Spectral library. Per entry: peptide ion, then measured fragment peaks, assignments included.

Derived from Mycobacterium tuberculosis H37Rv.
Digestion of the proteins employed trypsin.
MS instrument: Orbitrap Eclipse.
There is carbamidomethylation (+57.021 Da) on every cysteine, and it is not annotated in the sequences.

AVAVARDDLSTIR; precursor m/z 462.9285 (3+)
m/z 110.071 I 176; m/z 119.049 I 253; m/z 120.080 I 169; m/z 127.086 I 247; m/z 129.102 I 49; m/z 143.118 I 420 (a2)
m/z 155.081 I 253; m/z 166.086 I 137; m/z 169.133 I 184; m/z 171.113 I 140 (b2); m/z 175.119 I 364 (y1); m/z 181.097 I 49
m/z 181.652 I 47; m/z 181.668 I 48; m/z 205.096 I 55; m/z 212.103 I 47; m/z 217.137 I 51; m/z 221.128 I 65
m/z 249.124 I 111; m/z 262.118 I 55; m/z 263.121 I 56; m/z 270.181 I 78 (int. VAV); m/z 300.156 I 62; m/z 313.112 I 43
m/z 314.164 I 114; m/z 341.018 I 112; m/z 342.019 I 341; m/z 350.150 I 54; m/z 359.029 I 103; m/z 360.029 I 335
m/z 391.193 I 170 (b8-NH3++); m/z 416.264 I 68; m/z 428.251 I 402; m/z 430.090 I 273; m/z 435.080 I 76; m/z 490.263 I 274
m/z 518.203 I 82; m/z 523.784 I 158 (y9++); m/z 527.332 I 54; m/z 535.232 I 70; m/z 560.292 I 44; m/z 563.330 I 100
m/z 573.318 I 201 (y10++); m/z 578.579 I 52; m/z 589.368 I 71 (y5); m/z 599.242 I 56; m/z 608.837 I 999 (y11++); m/z 627.322 I 103
m/z 628.311 I 103; m/z 656.347 I 88; m/z 657.347 I 173; m/z 678.359 I 193; m/z 711.371 I 62; m/z 714.264 I 62
m/z 730.281 I 54; m/z 742.347 I 57; m/z 761.399 I 43; m/z 770.440 I 46; m/z 819.423 I 59 (y7); m/z 825.401 I 44
m/z 845.313 I 118; m/z 976.365 I 60; m/z 1029.535 I 76 (y9-NH3); m/z 1107.402 I 89
Reliability: firm

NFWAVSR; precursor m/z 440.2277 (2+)
m/z 110.071 I 49; m/z 120.081 I 303 (F immonium); m/z 129.102 I 230; m/z 130.065 I 116; m/z 131.951 I 65; m/z 135.081 I 52
m/z 136.075 I 48; m/z 143.951 I 71; m/z 147.113 I 72; m/z 155.951 I 43; m/z 157.134 I 67; m/z 158.093 I 65 (y1-NH3)
m/z 159.091 I 196 (W immonium); m/z 166.134 I 54; m/z 170.060 I 71; m/z 173.962 I 61; m/z 175.087 I 97; m/z 175.119 I 269 (y1)
m/z 183.981 I 64; m/z 184.049 I 96; m/z 187.144 I 104; m/z 193.966 I 130; m/z 195.983 I 88; m/z 197.128 I 133
m/z 199.977 I 45; m/z 201.992 I 46; m/z 211.977 I 551; m/z 212.104 I 64; m/z 213.088 I 86; m/z 213.992 I 58
m/z 215.140 I 70; m/z 217.097 I 128; m/z 229.988 I 328; m/z 230.131 I 53; m/z 234.100 I 48; m/z 234.124 I 415 (a2)
m/z 245.091 I 78 (b2-NH3); m/z 245.124 I 93 (y2-NH3); m/z 255.147 I 44; m/z 258.123 I 50; m/z 259.999 I 999; m/z 262.118 I 89 (b2)
m/z 295.143 I 89; m/z 301.158 I 79 (y5-NH3++); m/z 312.173 I 45; m/z 313.152 I 54; m/z 344.142 I 49; m/z 347.704 I 57
m/z 361.221 I 89 (y3); m/z 421.834 I 117; m/z 432.258 I 519 (y4); m/z 454.267 I 45; m/z 507.217 I 47; m/z 525.232 I 56
m/z 581.307 I 83; m/z 597.357 I 48; m/z 601.313 I 92 (y5-NH3); m/z 615.383 I 56; m/z 618.338 I 524 (y5); m/z 664.386 I 56
m/z 667.284 I 62; m/z 694.400 I 215; m/z 765.431 I 80; m/z 775.393 I 129
Reliability: firm

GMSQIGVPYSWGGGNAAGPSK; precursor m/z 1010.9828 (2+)
m/z 111.634 I 32; m/z 112.400 I 27; m/z 113.071 I 44; m/z 129.102 I 48 (y1-H2O); m/z 133.065 I 62; m/z 146.565 I 43
m/z 161.074 I 86 (a2); m/z 168.311 I 36; m/z 181.653 I 131; m/z 181.672 I 87; m/z 216.098 I 102 (int. SQ); m/z 331.199 I 78 (y3)
m/z 345.161 I 51; m/z 368.198 I 50; m/z 386.150 I 92 (b4-H2O); m/z 388.221 I 150 (y4); m/z 425.218 I 46; m/z 438.233 I 77
m/z 458.210 I 61; m/z 459.258 I 63 (y5); m/z 507.251 I 48; m/z 517.245 I 56 (b5); m/z 524.286 I 100; m/z 530.297 I 76 (y6)
m/z 557.235 I 52 (b6-NH3); m/z 571.276 I 49; m/z 597.338 I 88; m/z 628.319 I 62; m/z 638.298 I 60; m/z 645.336 I 60 (a7)
m/z 655.322 I 126 (b7-H2O); m/z 673.329 I 97 (b7); m/z 701.357 I 67 (y8); m/z 758.388 I 69 (y9); m/z 815.399 I 286 (y10); m/z 819.319 I 59
m/z 928.934 I 60; m/z 943.406 I 68; m/z 961.427 I 58; m/z 962.413 I 57; m/z 1001.475 I 109 (y11); m/z 1002.492 I 103
m/z 1088.512 I 220 (y12); m/z 1107.533 I 51; m/z 1330.646 I 101; m/z 1331.616 I 93 (y14-NH3); m/z 1332.599 I 71; m/z 1348.629 I 999 (y14)
m/z 1504.702 I 65 (y16); m/z 1505.716 I 95 (y16 isotope)
Reliability: firm

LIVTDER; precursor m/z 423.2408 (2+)
m/z 110.071 I 162; m/z 116.071 I 45; m/z 129.102 I 213; m/z 130.086 I 220; m/z 136.076 I 87; m/z 140.071 I 212
m/z 147.113 I 195; m/z 157.133 I 225; m/z 158.092 I 103 (y1-NH3); m/z 167.082 I 56; m/z 175.119 I 474 (y1); m/z 181.098 I 51
m/z 181.663 I 81; m/z 185.092 I 128; m/z 185.129 I 80; m/z 185.165 I 83; m/z 187.144 I 146; m/z 199.181 I 515 (a2)
m/z 201.123 I 56; m/z 213.087 I 63; m/z 227.176 I 112 (b2); m/z 246.181 I 60; m/z 248.161 I 125; m/z 257.140 I 136
m/z 269.125 I 59; m/z 285.135 I 211; m/z 287.136 I 57 (y2-NH3); m/z 304.162 I 999 (y2); m/z 310.140 I 63; m/z 328.152 I 69
m/z 345.225 I 54; m/z 348.190 I 61; m/z 359.194 I 87; m/z 404.720 I 75; m/z 415.193 I 57; m/z 419.188 I 71 (y3)
m/z 429.198 I 56; m/z 430.189 I 173; m/z 433.205 I 226; m/z 448.202 I 82; m/z 449.232 I 170; m/z 460.241 I 55
m/z 462.233 I 153; m/z 478.253 I 78; m/z 503.209 I 54 (y4-NH3); m/z 517.222 I 76; m/z 518.775 I 66; m/z 520.238 I 190 (y4)
m/z 532.274 I 145; m/z 536.238 I 51; m/z 558.294 I 46; m/z 562.321 I 75; m/z 564.243 I 96; m/z 575.305 I 319
m/z 603.309 I 79; m/z 619.306 I 706 (y5); m/z 632.336 I 57; m/z 661.388 I 132; m/z 677.326 I 54; m/z 678.288 I 196
m/z 679.283 I 83; m/z 732.383 I 146 (y6); m/z 749.357 I 81; m/z 791.373 I 103
Reliability: firm

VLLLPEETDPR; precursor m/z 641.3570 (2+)
m/z 120.081 I 254; m/z 129.102 I 103; m/z 130.065 I 95; m/z 130.086 I 108; m/z 147.113 I 86; m/z 171.113 I 67
m/z 175.119 I 204 (y1); m/z 181.659 I 58; m/z 183.148 I 49; m/z 185.165 I 361 (a2); m/z 187.090 I 61; m/z 199.180 I 324
m/z 213.160 I 499 (b2); m/z 217.137 I 59; m/z 227.176 I 152; m/z 235.093 I 64; m/z 240.133 I 57; m/z 244.166 I 70
m/z 255.144 I 59 (y2-NH3); m/z 258.145 I 72; m/z 272.172 I 999 (y2); m/z 272.206 I 62; m/z 281.222 I 66; m/z 284.197 I 242
m/z 326.245 I 376 (b3); m/z 340.161 I 51; m/z 348.218 I 81; m/z 348.721 I 85; m/z 359.193 I 50; m/z 365.219 I 59
m/z 375.236 I 58; m/z 383.267 I 117; m/z 396.745 I 52; m/z 400.230 I 136; m/z 529.273 I 138; m/z 572.221 I 120 (int. PEETD)
m/z 597.380 I 78; m/z 598.379 I 109; m/z 628.341 I 165; m/z 629.345 I 183; m/z 649.799 I 48; m/z 683.415 I 54
m/z 689.375 I 54; m/z 707.331 I 55; m/z 727.419 I 62; m/z 728.414 I 76; m/z 746.335 I 68 (y6); m/z 786.413 I 583
m/z 843.387 I 629 (y7); m/z 878.580 I 75; m/z 894.418 I 53; m/z 899.495 I 109; m/z 905.567 I 117; m/z 907.447 I 53
m/z 955.396 I 48; m/z 956.474 I 76 (y8); m/z 998.549 I 74; m/z 1005.643 I 70; m/z 1019.531 I 90; m/z 1046.504 I 60
m/z 1054.458 I 60; m/z 1056.490 I 95; m/z 1069.556 I 130 (y9); m/z 1134.676 I 92
Reliability: firm